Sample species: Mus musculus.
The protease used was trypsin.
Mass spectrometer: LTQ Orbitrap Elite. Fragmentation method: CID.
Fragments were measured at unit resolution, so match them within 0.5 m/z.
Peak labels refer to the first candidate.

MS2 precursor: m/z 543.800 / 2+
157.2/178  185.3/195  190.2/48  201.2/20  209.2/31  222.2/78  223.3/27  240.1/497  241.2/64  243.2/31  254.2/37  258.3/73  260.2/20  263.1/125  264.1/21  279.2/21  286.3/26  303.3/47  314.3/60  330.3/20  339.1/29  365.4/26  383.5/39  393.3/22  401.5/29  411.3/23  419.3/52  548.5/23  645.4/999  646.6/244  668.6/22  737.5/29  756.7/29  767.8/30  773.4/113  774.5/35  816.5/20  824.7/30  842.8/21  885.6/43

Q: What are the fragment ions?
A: a2 = 157.2, b2 = 185.3, y2 = 263.1, a3 = 286.3, y3 = 419.3, y4 = 548.5, y5 = 645.4, y5 13C = 646.6, b6 = 668.6, y6 = 773.4, y6 13C = 774.5, b7 = 824.7, y7-NH3 = 885.6

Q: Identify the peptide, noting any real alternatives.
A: ALEKPERPF, 99%

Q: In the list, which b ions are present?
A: b2, b6 and b7.

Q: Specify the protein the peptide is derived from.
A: Phosphoglycerate kinase 2 (Pgk2, P09041), residues 200 to 208.